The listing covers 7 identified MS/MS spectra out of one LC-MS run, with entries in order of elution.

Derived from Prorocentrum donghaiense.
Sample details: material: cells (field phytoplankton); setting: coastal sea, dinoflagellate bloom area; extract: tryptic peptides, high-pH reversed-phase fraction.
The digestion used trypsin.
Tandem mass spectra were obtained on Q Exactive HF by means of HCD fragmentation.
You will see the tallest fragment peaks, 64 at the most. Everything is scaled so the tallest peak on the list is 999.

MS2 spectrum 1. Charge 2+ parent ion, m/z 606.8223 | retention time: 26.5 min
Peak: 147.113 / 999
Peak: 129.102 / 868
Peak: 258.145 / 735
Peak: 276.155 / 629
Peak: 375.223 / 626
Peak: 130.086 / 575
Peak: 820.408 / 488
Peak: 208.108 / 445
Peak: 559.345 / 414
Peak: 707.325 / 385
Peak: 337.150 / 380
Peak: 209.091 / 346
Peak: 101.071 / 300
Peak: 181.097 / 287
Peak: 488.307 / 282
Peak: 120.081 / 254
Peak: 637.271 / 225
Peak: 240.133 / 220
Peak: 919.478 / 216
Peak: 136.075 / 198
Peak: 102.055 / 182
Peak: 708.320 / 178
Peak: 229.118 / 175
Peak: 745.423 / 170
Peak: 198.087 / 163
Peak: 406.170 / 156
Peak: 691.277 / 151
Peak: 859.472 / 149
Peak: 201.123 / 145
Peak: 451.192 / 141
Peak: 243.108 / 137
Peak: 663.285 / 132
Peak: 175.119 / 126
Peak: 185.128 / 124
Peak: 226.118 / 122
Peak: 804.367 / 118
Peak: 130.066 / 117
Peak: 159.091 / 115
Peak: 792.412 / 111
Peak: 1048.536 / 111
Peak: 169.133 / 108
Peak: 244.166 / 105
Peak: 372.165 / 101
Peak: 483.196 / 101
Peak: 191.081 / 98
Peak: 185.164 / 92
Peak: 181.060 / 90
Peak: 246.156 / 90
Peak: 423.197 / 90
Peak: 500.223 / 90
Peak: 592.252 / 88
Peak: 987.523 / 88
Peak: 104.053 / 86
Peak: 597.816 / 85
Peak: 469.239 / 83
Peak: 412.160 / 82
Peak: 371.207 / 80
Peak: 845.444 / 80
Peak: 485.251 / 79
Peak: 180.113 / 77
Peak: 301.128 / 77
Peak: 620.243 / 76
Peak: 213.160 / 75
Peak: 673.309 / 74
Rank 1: QPQNWAIVEK
Estimated probability: 99%
Competing matches: n/a
PTMs: none
Molecular formula: C55H85N15O16
Peak assignments:
  147.113 y1
  129.102 y1-H2O
  258.145 y2-H2O
  276.155 y2
  375.223 y3
  130.086 y1-NH3
  820.408 b7-H2O
  208.108 b2-H2O
  559.345 y5
  707.325 b6-H2O
  337.150 b3-NH3
  209.091 b2-NH3
  101.071 a1
  488.307 y4
  637.271 b5-NH3
  919.478 b8-H2O
  102.055 immonium E
  229.118 internal-VE
  745.423 y6
  859.472 y7
  201.123 internal-VE-CO
  451.192 b4-NH3
  243.108 internal-QN
  185.128 internal-AI
  226.118 b2
  159.091 immonium W
  372.165 internal-NWA
  185.164 internal-IV-CO
  500.223 internal-QNWA
  987.523 y8
  597.816 parent-H2O^2
  371.207 internal-WAI
  485.251 internal-NWAI
  301.128 internal-NW
  213.160 internal-IV

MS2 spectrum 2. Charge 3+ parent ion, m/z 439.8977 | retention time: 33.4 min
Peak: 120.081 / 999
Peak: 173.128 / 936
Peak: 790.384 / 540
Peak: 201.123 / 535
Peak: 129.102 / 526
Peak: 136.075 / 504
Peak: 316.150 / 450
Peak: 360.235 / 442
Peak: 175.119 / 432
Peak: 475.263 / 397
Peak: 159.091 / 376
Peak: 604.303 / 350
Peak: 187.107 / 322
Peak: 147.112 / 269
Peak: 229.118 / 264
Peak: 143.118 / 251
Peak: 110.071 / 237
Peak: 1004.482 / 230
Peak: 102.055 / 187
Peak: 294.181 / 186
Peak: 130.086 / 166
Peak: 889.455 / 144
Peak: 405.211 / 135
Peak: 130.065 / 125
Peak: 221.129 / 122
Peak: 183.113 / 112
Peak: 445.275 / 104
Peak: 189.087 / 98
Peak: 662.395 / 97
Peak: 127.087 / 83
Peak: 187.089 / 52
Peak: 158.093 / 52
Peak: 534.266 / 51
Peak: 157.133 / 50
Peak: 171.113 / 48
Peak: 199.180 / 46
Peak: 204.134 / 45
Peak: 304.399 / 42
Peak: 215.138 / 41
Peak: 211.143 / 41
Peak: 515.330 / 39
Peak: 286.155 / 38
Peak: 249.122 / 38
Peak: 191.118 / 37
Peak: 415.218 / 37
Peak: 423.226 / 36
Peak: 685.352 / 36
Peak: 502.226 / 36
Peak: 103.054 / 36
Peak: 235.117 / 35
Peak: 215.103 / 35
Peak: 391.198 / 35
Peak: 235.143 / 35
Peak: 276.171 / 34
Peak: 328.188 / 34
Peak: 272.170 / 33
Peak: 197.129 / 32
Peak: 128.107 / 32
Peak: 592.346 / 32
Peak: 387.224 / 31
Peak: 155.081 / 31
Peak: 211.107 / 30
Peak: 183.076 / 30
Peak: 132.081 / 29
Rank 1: ISLDVWEDGKR
Estimated probability: 99%
Competing matches: n/a
PTMs: none
Molecular formula: C58H92N16O19
Peak assignments:
  173.128 a2
  790.384 y6
  201.123 b2
  316.150 internal-SLD
  360.235 y3
  175.119 y1
  475.263 y4
  159.091 immonium W
  604.303 y5
  187.107 internal-DV-CO
  229.118 internal-LD
  1004.482 y8
  102.055 immonium E
  889.455 y7
  183.113 b2-H2O
  158.093 y1-NH3
  286.155 internal-VW
  415.218 internal-SLDV
  215.103 internal-DV
  328.188 internal-LDV

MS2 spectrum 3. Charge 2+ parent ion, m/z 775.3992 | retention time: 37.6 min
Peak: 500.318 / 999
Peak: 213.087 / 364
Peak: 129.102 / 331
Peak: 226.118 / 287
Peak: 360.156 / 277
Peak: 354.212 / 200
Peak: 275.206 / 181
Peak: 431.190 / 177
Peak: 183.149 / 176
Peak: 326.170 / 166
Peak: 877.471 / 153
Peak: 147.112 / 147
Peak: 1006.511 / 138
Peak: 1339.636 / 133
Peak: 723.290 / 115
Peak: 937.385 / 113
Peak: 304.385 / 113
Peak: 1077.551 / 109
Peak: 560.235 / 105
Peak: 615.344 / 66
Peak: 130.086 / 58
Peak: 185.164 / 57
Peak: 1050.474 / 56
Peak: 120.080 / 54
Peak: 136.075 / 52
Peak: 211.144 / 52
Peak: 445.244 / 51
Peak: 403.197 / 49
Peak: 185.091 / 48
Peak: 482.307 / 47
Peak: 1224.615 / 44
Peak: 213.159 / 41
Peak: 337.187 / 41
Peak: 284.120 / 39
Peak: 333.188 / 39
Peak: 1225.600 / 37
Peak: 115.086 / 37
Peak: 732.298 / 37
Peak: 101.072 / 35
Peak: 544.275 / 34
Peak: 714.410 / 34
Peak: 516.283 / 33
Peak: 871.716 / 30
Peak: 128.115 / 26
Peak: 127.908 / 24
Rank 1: LPDFAEYVDPQKK
Estimated probability: 99%
Competing matches: n/a
PTMs: none
Molecular formula: C72H108N16O22
Peak assignments:
  500.318 y4
  213.087 internal-PD
  129.102 y1-H2O
  226.118 internal-PQ
  360.156 internal-PDF
  354.212 internal-PQK
  275.206 y2
  431.190 internal-PDFA
  183.149 a2
  326.170 b3
  877.471 y7
  147.112 y1
  1006.511 y8
  1339.636 y11
  723.290 internal-PDFAEY
  1077.551 y9
  560.235 internal-PDFAE
  615.344 y5
  130.086 y1-NH3
  1050.474 b9
  120.080 immonium F
  136.075 immonium Y
  211.144 b2
  185.091 internal-PD-CO
  482.307 y4-H2O
  1224.615 y10
  101.072 immonium Q
  544.275 b5
  714.410 y6
  516.283 a5

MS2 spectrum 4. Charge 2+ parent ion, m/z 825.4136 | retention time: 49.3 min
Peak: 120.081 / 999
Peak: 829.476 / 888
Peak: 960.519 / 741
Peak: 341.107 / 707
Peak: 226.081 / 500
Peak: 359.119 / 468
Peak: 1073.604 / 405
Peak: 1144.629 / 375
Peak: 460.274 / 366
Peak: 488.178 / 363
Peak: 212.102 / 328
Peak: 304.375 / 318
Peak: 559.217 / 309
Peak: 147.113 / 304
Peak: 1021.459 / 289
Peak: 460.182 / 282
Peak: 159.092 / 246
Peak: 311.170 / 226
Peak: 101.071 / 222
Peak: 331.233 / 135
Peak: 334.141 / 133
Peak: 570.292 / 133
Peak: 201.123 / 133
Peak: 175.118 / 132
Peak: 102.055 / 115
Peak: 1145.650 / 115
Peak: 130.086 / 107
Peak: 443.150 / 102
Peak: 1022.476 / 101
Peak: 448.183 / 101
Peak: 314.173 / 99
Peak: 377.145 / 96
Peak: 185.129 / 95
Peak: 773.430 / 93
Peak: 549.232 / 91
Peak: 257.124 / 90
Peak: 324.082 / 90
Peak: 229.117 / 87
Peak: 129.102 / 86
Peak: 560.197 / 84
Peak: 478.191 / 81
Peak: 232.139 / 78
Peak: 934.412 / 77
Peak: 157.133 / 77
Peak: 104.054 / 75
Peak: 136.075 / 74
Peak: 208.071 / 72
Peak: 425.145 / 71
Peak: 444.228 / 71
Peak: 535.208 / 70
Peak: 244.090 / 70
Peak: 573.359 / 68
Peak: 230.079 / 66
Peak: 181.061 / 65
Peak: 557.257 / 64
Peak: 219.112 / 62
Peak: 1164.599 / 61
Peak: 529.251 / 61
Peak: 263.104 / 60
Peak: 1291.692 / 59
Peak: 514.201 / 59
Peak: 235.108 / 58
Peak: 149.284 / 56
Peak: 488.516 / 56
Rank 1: ENDFALMGAQIEALK
Estimated probability: 99%
Competing matches: n/a
PTMs: none
Molecular formula: C72H116N18O24S
Peak assignments:
  120.081 immonium F
  829.476 y8
  960.519 y9
  341.107 b3-H2O
  226.081 b2-H2O
  359.119 b3
  1073.604 y10
  1144.629 y11
  460.274 y4
  488.178 b4-H2O
  559.217 b5-H2O
  147.113 y1
  101.071 immonium Q
  331.233 y3
  334.141 internal-DFA
  102.055 a1
  130.086 y1-NH3
  448.183 internal-NDFA
  314.173 internal-IEA
  377.145 internal-NDF
  185.129 internal-AL
  257.124 internal-GAQ
  129.102 y1-H2O
  560.197 b5-NH3
  157.133 internal-AL-CO
  104.054 immonium M
  244.090 b2
  573.359 y5
  219.112 internal-FA
  1291.692 y12

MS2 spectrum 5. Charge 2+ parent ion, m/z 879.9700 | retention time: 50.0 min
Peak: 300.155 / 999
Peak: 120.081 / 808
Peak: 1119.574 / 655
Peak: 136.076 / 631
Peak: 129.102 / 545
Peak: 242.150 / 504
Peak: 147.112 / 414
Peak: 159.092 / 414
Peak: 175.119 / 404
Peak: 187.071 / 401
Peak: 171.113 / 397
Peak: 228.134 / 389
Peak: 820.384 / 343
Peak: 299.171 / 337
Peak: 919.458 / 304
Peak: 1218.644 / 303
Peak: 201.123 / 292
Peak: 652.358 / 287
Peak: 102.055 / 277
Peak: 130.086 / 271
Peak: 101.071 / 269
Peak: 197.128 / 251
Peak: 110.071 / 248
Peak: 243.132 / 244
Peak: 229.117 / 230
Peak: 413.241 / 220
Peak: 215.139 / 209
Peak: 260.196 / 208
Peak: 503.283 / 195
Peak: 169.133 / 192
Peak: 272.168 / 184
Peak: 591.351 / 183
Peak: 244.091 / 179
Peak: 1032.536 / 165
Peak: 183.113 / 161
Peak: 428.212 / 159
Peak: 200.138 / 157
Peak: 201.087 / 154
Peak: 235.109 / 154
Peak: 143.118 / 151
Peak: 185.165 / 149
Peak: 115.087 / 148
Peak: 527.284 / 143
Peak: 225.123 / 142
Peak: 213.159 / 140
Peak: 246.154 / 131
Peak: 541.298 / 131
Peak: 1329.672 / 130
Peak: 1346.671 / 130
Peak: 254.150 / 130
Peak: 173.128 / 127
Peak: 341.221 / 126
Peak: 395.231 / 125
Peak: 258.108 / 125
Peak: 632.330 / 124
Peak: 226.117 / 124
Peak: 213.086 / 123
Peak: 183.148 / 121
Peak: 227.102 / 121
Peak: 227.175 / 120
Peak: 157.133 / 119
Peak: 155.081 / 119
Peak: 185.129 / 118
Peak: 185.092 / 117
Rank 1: IGELQVSIVGMEQDLK
Estimated probability: 99%
Competing matches: n/a
PTMs: none
Molecular formula: C76H131N19O26S
Peak assignments:
  300.155 b3
  1119.574 y10
  129.102 y1-H2O
  147.112 y1
  171.113 b2
  820.384 y7
  919.458 y8
  1218.644 y11
  102.055 immonium E
  130.086 y1-NH3
  101.071 immonium Q
  413.241 b4
  260.196 y2
  503.283 y4
  1032.536 y9
  428.212 internal-GELQ
  143.118 a2
  541.298 b5
  1329.672 y12-NH3
  341.221 internal-LQV
  395.231 b4-H2O
  632.330 y5

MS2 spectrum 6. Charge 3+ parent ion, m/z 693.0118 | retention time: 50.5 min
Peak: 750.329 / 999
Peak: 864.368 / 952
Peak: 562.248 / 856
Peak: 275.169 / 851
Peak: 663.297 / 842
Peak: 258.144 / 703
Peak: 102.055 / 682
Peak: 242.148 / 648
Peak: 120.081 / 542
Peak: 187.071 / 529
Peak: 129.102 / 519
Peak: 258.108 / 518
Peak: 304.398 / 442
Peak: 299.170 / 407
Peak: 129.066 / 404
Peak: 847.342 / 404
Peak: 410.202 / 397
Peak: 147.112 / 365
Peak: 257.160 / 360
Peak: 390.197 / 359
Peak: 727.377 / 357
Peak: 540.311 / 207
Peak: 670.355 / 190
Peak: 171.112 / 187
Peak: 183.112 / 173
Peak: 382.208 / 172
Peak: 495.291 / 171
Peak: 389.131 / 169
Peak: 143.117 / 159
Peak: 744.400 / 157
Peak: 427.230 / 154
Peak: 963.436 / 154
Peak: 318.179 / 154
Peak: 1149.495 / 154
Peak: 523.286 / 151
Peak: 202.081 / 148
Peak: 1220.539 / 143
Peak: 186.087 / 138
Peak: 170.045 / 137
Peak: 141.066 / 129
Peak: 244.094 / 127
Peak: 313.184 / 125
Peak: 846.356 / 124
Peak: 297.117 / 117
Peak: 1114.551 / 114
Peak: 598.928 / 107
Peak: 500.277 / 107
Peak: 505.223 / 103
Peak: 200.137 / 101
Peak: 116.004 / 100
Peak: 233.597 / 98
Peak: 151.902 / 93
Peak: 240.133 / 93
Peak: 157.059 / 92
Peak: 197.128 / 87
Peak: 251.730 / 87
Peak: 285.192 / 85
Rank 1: AGIANLFGLAGEVNSTGDDQK
Estimated probability: 99%
Competing matches: n/a
PTMs: none
Molecular formula: C88H141N25O33
Peak assignments:
  750.329 y7
  864.368 y8
  562.248 y5
  275.169 y2
  663.297 y6
  258.144 y2-NH3
  102.055 immonium E
  242.148 b3
  120.081 immonium F
  187.071 internal-GE
  129.102 y1-H2O
  258.108 internal-AGE
  299.170 internal-IAN
  129.066 b2
  847.342 y8-NH3
  410.202 b5-NH3
  147.112 y1
  257.160 y2-H2O
  390.197 y3
  727.377 b8-NH3
  540.311 b6
  670.355 b7-NH3
  171.112 internal-GI
  389.131 internal-TGDD
  143.117 internal-GI-CO
  744.400 b8
  427.230 b5
  963.436 y9
  318.179 internal-LFG
  1149.495 y11
  523.286 b6-NH3
  202.081 internal-NS
  1220.539 y12
  186.087 internal-AN
  244.094 internal-DQ
  313.184 b4
  846.356 y8-H2O
  505.223 y4
  285.192 a4

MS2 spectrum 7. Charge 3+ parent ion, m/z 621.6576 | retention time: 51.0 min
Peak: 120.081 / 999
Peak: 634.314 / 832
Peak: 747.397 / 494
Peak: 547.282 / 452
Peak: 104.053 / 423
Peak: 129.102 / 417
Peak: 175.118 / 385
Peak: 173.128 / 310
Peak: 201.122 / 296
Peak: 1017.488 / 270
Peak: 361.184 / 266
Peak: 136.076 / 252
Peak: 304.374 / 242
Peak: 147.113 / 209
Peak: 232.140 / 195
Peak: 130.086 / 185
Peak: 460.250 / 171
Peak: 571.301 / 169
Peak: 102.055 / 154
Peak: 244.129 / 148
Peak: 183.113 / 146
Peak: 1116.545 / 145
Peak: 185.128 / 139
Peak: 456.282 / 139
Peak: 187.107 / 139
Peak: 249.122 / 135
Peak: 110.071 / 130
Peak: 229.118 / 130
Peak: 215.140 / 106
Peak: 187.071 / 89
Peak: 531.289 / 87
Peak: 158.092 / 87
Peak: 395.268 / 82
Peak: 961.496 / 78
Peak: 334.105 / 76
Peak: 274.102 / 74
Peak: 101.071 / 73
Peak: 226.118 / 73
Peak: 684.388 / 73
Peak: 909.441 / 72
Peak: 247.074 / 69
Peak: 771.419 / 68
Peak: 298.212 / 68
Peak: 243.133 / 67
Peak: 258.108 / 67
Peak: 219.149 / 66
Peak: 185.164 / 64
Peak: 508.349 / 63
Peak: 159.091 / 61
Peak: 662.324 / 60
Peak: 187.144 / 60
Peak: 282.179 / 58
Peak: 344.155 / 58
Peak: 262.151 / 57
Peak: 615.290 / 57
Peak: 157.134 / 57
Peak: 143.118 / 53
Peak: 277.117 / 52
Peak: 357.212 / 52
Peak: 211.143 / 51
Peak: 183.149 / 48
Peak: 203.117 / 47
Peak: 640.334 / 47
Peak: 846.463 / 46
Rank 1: DKIVDLSMDVLSSVGER
Estimated probability: 99%
Competing matches: n/a
PTMs: none
Molecular formula: C78H135N21O29S
Peak assignments:
  634.314 y6
  747.397 y7
  547.282 y5
  104.053 immonium M
  175.118 y1
  173.128 internal-LS-CO
  201.122 internal-LS
  1017.488 b9
  361.184 y3
  460.250 y4
  571.301 b5
  102.055 immonium E
  244.129 b2
  183.113 internal-LS-H2O
  1116.545 b10
  456.282 b4
  187.107 internal-SV
  229.118 internal-DL
  187.071 internal-GE
  158.092 y1-NH3
  961.496 y9
  334.105 internal-SMD
  226.118 b2-H2O
  684.388 b6
  247.074 internal-MD
  771.419 b7
  344.155 y3-NH3
  357.212 b3
  846.463 y8